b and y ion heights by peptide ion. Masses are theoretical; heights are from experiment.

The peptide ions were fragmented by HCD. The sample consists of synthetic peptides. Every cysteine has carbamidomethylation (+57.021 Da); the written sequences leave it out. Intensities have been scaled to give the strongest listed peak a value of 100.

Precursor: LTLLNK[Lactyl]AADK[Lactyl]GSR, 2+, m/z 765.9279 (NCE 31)
175.119	31	y(1)
215.139	56	b(2)
262.151	15	y(2)
319.172	29	y(3)
328.223	24	b(3)
441.307	9	b(4)
488.757	5	y(8)^2
519.289	38	y(4)
545.778	15	y(9)^2
555.350	10	b(5)
602.320	3	y(10)^2
634.315	39	y(5)
658.862	1	y(11)^2
705.353	70	y(6)
755.466	1	b(6)
776.390	94	y(7)
826.503	1	b(7)
976.506	61	y(8)
1012.567	1	b(9)
1090.549	100	y(9)
1203.633	33	y(10)
1316.717	17	y(11)

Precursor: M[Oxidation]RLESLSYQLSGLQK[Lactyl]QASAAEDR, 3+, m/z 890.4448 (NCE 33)
175.119	50	y(1)
290.146	29	y(2)
304.144	4	b(2)
417.213	6	b(7)^2
419.188	24	y(3)
490.226	36	y(4)
498.745	4	b(8)^2
524.257	8	y(9)^2
546.270	14	b(4)
561.263	32	y(5)
562.774	16	b(9)^2
619.316	14	b(10)^2
633.302	12	b(5)
648.295	72	y(6)
691.343	7	b(12)^2
719.332	87	y(7)
746.387	34	b(6)
833.419	60	b(7)
847.390	91	y(8)
996.482	33	b(8)
1047.506	100	y(9)
1062.532	4	y(19)^2
1124.541	52	b(9)
1175.565	68	y(10)
1237.625	21	b(10)
1261.646	8	y(22)^2
1288.649	10	y(11)
1324.657	8	b(11)
1345.671	45	y(12)
1381.678	15	b(12)
1432.703	50	y(13)
1494.762	15	b(13)
1545.787	14	y(14)
1622.821	10	b(14)

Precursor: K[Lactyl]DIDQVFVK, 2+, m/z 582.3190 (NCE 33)
147.113	100	y(1)
246.181	30	y(2)
316.150	84	b(2)
393.250	75	y(3)
429.234	25	b(3)
492.318	21	y(4)
544.261	9	b(4)
620.377	24	y(5)
672.320	11	b(5)
735.404	59	y(6)
771.388	23	b(6)
848.488	70	y(7)
963.515	78	y(8)

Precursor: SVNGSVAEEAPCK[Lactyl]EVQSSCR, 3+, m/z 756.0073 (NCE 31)
175.119	74	y(1)
187.108	70	b(2)
301.151	10	b(3)
358.172	20	b(4)
368.674	100	y(6)^2
422.182	7	y(3)
445.204	57	b(5)
544.273	10	b(6)
697.314	5	y(11)^2
744.352	22	b(8)
765.841	54	b(14)^2
826.356	11	y(13)^2
873.395	11	b(9)
911.409	16	y(15)^2
922.920	3	b(17)^2
944.432	57	b(10)
983.436	37	y(17)^2
1041.485	4	b(11)
1225.530	2	y(9)

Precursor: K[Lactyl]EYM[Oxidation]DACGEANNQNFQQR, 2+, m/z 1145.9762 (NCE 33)
175.119	50	y(1)
330.166	74	b(2)
431.236	46	y(3)
493.229	63	b(3)
578.305	33	y(4)
692.347	64	y(5)
820.406	59	y(6)
934.449	42	y(7)
1048.492	78	y(8)
1119.529	100	y(9)
1305.593	82	y(11)

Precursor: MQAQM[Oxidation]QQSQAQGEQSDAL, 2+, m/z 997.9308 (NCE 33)
203.139	32	y(2)
260.106	100	b(2)
331.143	51	b(3)
459.202	51	b(4)
533.257	25	y(5)
606.237	49	b(5)
719.321	11	y(7)
734.296	53	b(6)
847.379	14	y(8)
862.355	44	b(7)
949.387	23	b(8)
1077.445	24	b(9)
1148.482	39	b(10)